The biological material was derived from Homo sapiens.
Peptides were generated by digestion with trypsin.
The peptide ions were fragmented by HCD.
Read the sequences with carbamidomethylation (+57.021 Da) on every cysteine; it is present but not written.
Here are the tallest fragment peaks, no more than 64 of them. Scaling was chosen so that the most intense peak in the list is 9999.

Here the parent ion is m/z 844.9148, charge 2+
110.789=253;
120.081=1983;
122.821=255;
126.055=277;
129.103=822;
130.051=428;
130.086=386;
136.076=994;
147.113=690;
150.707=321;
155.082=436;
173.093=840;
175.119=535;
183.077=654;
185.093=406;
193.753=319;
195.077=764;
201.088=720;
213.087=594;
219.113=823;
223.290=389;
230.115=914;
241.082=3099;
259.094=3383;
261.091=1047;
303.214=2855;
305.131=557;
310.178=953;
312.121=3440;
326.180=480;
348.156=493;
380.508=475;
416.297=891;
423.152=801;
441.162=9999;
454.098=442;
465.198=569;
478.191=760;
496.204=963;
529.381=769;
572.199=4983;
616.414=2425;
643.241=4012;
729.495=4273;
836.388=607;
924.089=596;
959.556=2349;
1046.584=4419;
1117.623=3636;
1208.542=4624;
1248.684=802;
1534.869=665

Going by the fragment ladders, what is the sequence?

The neutral mass calculated from the precursor m/z 844.9148 and charge 2+ is 1687.815 Da.

y ions, from the C-terminus, starting at water plus a proton (19.018):
y1 147.113: +128.095 = K
y2 303.214: +156.101 = R
y3 416.297: +113.083 = L/I
y4 529.381: +113.084 = L/I
y5 616.414: +87.033 = S
y6 729.495: +113.081 = L/I
y8 959.556: +230.061 = perhaps D + D
y9 1046.584: +87.028 = S
y10 1117.623: +71.039 = A
Remainder from the last y ion to MH+: 571.20 = an unassigned stretch

Beginning at a proton (1.007), read the b ions from the N-terminus:
b 183.077: +182.070 = an unassigned stretch
b 312.121: +129.044 = E
b 441.162: +129.041 = E
b 572.199: +131.037 = M
b 643.241: +71.042 = A

Partial sequence: [182.070]EEMAS[230.061]LSLLRK. I and L are not distinguished.

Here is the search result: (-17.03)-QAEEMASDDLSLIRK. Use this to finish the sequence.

The gap of 182.070 is (-17.03)-QA, calculated 182.069.
The gap of 230.061 is DD, calculated 230.054.
Calculated mass 1687.809 Da; observed 1687.815 Da.

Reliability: high
Matched peaks: b4 (441.162) | b5 (572.199) | y9 (1046.584) | y6 (729.495) | b6 (643.241) | y10 (1117.623) | b3 (312.121) | EE internal (259.094) | EE-H2O internal (241.082) | y2 (303.214) | y5 (616.414) | y8 (959.556) | EM internal (261.091) | y3 (416.297) | AE-CO internal (173.093) | y1-H2O (129.103) | b4-H2O (423.152) | y4 (529.381) | AE internal (201.088) | y1 (147.113) | b2 (183.077) | a2 (155.082) | y1-NH3 (130.086)